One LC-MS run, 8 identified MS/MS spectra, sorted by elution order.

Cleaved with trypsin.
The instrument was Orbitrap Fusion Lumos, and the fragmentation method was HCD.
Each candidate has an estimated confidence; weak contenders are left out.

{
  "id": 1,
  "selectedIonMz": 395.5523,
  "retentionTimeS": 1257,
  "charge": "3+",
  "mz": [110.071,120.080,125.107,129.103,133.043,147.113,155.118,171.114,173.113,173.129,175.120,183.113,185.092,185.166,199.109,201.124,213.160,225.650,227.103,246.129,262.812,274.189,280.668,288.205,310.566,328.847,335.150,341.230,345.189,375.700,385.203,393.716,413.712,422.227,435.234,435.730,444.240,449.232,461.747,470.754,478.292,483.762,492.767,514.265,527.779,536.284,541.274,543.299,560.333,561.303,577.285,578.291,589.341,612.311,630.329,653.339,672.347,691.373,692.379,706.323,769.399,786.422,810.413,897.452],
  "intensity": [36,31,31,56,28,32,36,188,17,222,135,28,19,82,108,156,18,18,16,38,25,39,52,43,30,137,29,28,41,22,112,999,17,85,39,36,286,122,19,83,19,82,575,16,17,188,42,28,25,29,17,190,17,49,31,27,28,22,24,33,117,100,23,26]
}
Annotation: 175.120 = y(1) +R, 560.333 = y(4) +QTR, 280.668 = y(4)^2+, 345.189 = y(5)^2+ +E, 786.422 = y(6) +P, 393.716 = y(6)^2+, 444.240 = y(7)^2+ +T, 492.767 = y(8)^2+ +P, 328.847 = y(8)^3+, 536.284 = y(9)^2+ +S, 201.124 = b(2) +LS, 543.299 = y(4)-NH3, 672.347 = y(5)-NH3, 769.399 = y(6)-NH3, 385.203 = y(6)-NH3^2+, 435.234 = y(7)-H2O^2+, 435.730 = y(7)-NH3^2+, 483.762 = y(8)-H2O^2+, 183.113 = b(2)-H2O, 173.129 = a(2), 171.114 = int PT-CO, 185.092 = int SP, 199.109 = int PT, 227.103 = int PE, 612.311 = int PEQTR
Peptide call: LSPTPEQTRR (prob. 0.99)

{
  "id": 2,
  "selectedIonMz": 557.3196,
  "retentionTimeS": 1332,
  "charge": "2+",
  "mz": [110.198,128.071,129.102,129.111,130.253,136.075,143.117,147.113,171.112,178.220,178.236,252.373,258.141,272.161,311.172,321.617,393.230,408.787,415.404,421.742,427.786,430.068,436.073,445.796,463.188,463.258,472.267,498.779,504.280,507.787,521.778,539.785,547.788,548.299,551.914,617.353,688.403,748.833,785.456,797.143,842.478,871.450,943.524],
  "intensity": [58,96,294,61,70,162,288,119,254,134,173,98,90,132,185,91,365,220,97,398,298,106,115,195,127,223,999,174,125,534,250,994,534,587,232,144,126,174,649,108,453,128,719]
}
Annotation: 147.113 = y(1) +K, 504.280 = y(4) +DNK, 688.403 = y(6) +AL, 785.456 = y(7) +P, 393.230 = y(7)^2+, 842.478 = y(8) +G, 421.742 = y(8)^2+, 943.524 = y(9) +T, 472.267 = y(9)^2+, 507.787 = y(10)^2+ +A, 171.112 = b(2) +VA, 272.161 = b(3) +T, 129.102 = y(1)-H2O, 463.258 = y(9)-H2O^2+, 498.779 = y(10)-H2O^2+, 311.172 = b(4)-H2O, 143.117 = a(2)
Peptide call: VATGPALDNKK (prob. 0.99)

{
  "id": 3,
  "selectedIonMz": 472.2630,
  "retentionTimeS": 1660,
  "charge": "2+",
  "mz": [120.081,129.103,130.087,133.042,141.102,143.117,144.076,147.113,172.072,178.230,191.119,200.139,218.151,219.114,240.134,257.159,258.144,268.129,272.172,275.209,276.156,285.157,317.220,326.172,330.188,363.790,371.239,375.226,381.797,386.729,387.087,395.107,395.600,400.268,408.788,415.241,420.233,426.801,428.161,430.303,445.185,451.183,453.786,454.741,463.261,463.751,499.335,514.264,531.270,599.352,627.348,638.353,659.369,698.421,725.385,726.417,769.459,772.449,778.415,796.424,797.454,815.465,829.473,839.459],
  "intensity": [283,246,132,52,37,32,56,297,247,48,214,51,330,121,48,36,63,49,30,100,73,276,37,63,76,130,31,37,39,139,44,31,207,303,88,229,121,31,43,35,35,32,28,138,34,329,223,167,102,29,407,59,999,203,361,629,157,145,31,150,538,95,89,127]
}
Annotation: 147.113 = y(1) +K, 400.268 = y(3) +PR, 499.335 = y(4) +V, 659.369 = y(5) +C(+57.02), 330.188 = y(5)^2+, 772.449 = y(6) +L, 386.729 = y(6)^2+, 829.473 = y(7) +G, 415.241 = y(7)^2+, 172.072 = b(2) +NG, 285.157 = b(3) +L, 445.185 = b(4) +C(+57.02), 129.103 = y(1)-H2O, 130.087 = y(1)-NH3, 268.129 = b(3)-NH3, 428.161 = b(4)-NH3, 144.076 = a(2), 257.159 = a(3), 463.261 = precursor-H2O^2+, 463.751 = precursor-NH3^2+, 133.042 = imm C(cam)
Peptide call: NGLC(+57.02)VPRK (prob. 0.99)

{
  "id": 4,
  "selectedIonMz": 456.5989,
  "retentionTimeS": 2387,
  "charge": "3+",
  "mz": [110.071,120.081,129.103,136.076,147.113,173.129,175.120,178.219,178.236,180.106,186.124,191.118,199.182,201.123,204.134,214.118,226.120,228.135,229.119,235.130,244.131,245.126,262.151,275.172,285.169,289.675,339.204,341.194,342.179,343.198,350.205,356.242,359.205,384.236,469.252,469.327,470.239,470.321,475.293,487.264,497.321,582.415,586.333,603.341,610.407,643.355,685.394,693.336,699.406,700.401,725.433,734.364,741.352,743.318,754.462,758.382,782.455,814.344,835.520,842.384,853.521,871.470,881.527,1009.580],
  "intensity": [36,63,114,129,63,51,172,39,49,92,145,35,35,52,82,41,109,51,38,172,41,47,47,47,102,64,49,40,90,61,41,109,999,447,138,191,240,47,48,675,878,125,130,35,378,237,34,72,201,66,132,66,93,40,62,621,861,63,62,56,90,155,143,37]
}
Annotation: 175.120 = y(1) +R, 262.151 = y(2) +S, 359.205 = y(3) +P, 180.106 = y(3)^2+, 285.169 = y(5)^2+ +PL, 881.527 = y(8) +SPK, 487.264 = b(4), 244.131 = b(4)^2+, 1009.580 = b(9), 245.126 = y(2)-NH3, 341.194 = y(3)-H2O, 342.179 = y(3)-NH3, 228.135 = y(4)-NH3^2+, 469.252 = b(4)-H2O, 470.239 = b(4)-NH3, 235.130 = b(4)-H2O^2+
Peptide call: QTRTSPKPLPSR (prob. 0.85)

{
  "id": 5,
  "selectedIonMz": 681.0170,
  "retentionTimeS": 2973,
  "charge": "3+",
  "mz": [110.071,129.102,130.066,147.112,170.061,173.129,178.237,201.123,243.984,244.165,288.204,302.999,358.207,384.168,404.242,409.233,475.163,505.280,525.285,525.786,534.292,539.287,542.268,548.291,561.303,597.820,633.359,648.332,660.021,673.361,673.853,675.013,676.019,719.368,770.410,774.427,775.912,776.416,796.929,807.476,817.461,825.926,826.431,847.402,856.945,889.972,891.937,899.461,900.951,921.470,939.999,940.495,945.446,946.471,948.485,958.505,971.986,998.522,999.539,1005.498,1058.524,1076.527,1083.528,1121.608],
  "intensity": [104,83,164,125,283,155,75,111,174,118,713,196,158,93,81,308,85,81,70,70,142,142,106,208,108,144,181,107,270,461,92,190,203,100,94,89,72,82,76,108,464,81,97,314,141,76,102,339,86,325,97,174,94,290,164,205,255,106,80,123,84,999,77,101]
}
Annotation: 147.112 = y(1) +K, 244.165 = y(2) +P, 847.402 = y(7), 946.471 = y(8) +V, 1083.528 = y(9) +H, 542.268 = y(9)^2+, 825.926 = y(14)^2+, 899.461 = y(15)^2+ +F, 774.427 = b(7), 958.505 = b(9) +PS, 548.291 = b(10)^2+ +H, 597.820 = b(11)^2+ +V, 719.368 = b(13)^2+ +NE, 775.912 = b(14)^2+ +L, 129.102 = y(1)-H2O, 939.999 = y(16)-H2O^2+, 940.495 = b(9)-H2O, 539.287 = b(10)-H2O^2+, 675.013 = precursor-H2O^3+, 110.071 = imm H, 776.416 = b(14)^2+ 13C, 826.431 = y(14)^2+ 13C
Peptide call: GSVFLRNPSHVNELC(+57.02)SPK (prob. 0.99)

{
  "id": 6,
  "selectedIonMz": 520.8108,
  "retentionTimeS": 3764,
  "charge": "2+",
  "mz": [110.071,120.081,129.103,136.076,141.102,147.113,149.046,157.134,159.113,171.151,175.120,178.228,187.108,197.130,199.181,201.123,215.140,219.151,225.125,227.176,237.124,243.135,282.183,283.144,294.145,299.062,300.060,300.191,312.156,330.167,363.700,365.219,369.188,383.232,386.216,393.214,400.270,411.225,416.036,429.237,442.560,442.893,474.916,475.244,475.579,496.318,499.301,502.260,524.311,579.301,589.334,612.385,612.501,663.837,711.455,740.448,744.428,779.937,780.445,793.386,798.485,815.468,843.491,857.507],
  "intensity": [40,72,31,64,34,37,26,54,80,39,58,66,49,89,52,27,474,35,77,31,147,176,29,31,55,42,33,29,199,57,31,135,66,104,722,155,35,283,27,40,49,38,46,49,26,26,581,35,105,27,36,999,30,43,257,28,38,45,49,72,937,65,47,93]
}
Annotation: 175.120 = y(1) +R, 386.216 = y(3) +PN, 499.301 = y(4) +L, 612.385 = y(5) +L, 711.455 = y(6) +V, 798.485 = y(7) +S, 243.135 = b(2) +EL, 330.167 = b(3) +S, 429.237 = b(4) +V, 369.188 = y(3)-NH3, 225.125 = b(2)-H2O, 312.156 = b(3)-H2O, 411.225 = b(4)-H2O, 524.311 = b(5)-H2O, 215.140 = a(2), 159.113 = int SV-CO, 187.108 = int SV, 199.181 = int LL-CO, 201.123 = int LS, 227.176 = int LL, 282.183 = int LSV-H2O, 300.191 = int LSV
Peptide call: ELSVLLPNR (prob. 0.99)

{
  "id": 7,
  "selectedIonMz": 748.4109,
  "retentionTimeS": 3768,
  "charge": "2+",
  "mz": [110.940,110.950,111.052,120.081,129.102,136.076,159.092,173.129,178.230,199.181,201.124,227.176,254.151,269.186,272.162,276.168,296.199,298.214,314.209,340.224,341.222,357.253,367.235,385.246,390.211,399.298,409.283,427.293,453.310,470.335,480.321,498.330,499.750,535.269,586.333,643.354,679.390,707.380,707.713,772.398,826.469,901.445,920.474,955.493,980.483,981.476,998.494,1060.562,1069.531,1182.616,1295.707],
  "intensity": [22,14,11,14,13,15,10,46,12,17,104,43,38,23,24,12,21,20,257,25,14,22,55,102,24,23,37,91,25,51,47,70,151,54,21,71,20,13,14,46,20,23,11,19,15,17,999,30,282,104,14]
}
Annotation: 390.211 = y(3) +SQR, 586.333 = y(5) +PV, 643.354 = y(6) +G, 772.398 = y(7) +E, 901.445 = y(8) +E, 998.494 = y(9) +P, 499.750 = y(9)^2+, 1069.531 = y(10) +A, 535.269 = y(10)^2+, 1182.616 = y(11) +L, 1295.707 = y(12) +L, 201.124 = b(2) +SL, 314.209 = b(3) +L, 427.293 = b(4) +L, 498.330 = b(5) +A, 980.483 = y(9)-H2O, 981.476 = y(9)-NH3, 296.199 = b(3)-H2O, 409.283 = b(4)-H2O, 480.321 = b(5)-H2O, 173.129 = a(2), 399.298 = a(4), 470.335 = a(5), 199.181 = int LL-CO, 227.176 = int LL, 254.151 = int GPV, 298.214 = int LLA
Peptide call: SLLLAPEEGPVSQR (prob. 0.99)

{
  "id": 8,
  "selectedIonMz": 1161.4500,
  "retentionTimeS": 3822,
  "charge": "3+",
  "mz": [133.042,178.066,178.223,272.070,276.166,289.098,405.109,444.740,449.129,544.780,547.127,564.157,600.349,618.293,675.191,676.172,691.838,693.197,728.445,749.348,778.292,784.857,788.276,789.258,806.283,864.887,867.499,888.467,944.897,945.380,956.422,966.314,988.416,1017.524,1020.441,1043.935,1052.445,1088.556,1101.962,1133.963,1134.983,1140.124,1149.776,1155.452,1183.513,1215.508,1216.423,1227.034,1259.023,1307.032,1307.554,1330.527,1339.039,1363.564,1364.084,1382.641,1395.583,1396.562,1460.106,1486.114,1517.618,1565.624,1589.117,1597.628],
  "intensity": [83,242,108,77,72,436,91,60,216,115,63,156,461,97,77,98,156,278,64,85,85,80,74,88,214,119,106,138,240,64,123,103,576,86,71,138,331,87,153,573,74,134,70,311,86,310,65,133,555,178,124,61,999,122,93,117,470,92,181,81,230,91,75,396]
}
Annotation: 276.166 = y(2) +TR, 600.349 = y(5) +PQV, 728.445 = y(6) +K, 888.467 = y(7) +C(+57.02), 444.740 = y(7)^2+, 1017.524 = y(8) +E, 1088.556 = y(9) +A, 544.780 = y(9)^2+, 618.293 = y(10)^2+ +M(+15.99), 1382.641 = y(11) +F, 691.838 = y(11)^2+, 749.348 = y(12)^2+ +D, 784.857 = y(13)^2+ +A, 864.887 = y(14)^2+ +C(+57.02), 944.897 = y(15)^2+ +C(+57.02), 988.416 = y(16)^2+ +S, 1052.445 = y(17)^2+ +Q, 1133.963 = y(18)^2+ +Y, 1215.508 = y(19)^2+ +Y, 1259.023 = y(20)^2+ +S, 1339.039 = y(21)^2+ +C(+57.02), 1395.583 = y(22)^2+ +L, 1460.106 = y(23)^2+ +E, 1517.618 = y(24)^2+ +D, 1597.628 = y(25)^2+ +C(+57.02), 289.098 = b(2) +C(+57.02)Q, 449.129 = b(3) +C(+57.02), 564.157 = b(4) +D, 693.197 = b(5) +E, 806.283 = b(6) +L, 966.314 = b(7) +C(+57.02), 1216.423 = b(9) +SY, 1020.441 = y(17)-CH4SO^2+, 1043.935 = y(17)-NH3^2+, 1183.513 = y(19)-CH4SO^2+, 1307.032 = y(21)-CH4SO^2+, 1330.527 = y(21)-NH3^2+, 1565.624 = y(25)-CH4SO^2+, 1589.117 = y(25)-NH3^2+, 272.070 = b(2)-NH3, 547.127 = b(4)-NH3, 675.191 = b(5)-H2O, 676.172 = b(5)-NH3, 788.276 = b(6)-H2O, 789.258 = b(6)-NH3, 133.042 = a(1), 778.292 = a(6), 1140.124 = precursor-CH4SO^3+, 1155.452 = precursor-H2O^3+, 405.109 = int C(+57.02)DE
Peptide call: C(+57.02)QC(+57.02)DELC(+57.02)SYYQSC(+57.02)C(+57.02)ADFM(+15.99)AEC(+57.02)KPQVTR (prob. 0.99)